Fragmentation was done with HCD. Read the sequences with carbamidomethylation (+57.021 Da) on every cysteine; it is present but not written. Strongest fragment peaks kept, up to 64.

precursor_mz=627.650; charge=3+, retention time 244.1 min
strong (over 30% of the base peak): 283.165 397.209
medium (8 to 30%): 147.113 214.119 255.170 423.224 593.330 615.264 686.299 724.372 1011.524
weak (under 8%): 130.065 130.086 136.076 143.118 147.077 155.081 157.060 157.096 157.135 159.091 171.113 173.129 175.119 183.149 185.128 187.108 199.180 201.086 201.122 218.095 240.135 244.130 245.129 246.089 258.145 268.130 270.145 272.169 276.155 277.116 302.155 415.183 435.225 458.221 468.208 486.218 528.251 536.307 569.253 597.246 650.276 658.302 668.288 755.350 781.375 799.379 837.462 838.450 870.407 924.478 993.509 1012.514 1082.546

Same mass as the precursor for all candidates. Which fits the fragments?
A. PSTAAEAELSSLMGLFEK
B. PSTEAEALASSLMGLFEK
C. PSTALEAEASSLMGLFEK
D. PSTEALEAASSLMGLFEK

Candidate B: PSTEAEALASSLMGLFEK. Count the b and y ions that match: 10 for A, 16 for B, 12 for C and 14 for D.

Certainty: very high, 99%
Fragment annotation:
y1-NH3 130.086
y1 147.113
a2 157.096
a3 258.145
b3-H2O 268.130
y2 276.155
int. LMG 302.155
b4 415.183
y3 423.224
a5 458.221
b5-H2O 468.208
b5 486.218
y4 536.307
y5 593.330
b6-H2O 597.246
b6 615.264
a7 658.302
b7-H2O 668.288
b7 686.299
y6 724.372
b8-H2O 781.375
b8 799.379
y7 837.462
b9 870.407
y8 924.478
y9-H2O 993.509
y9 1011.524
y10 1082.546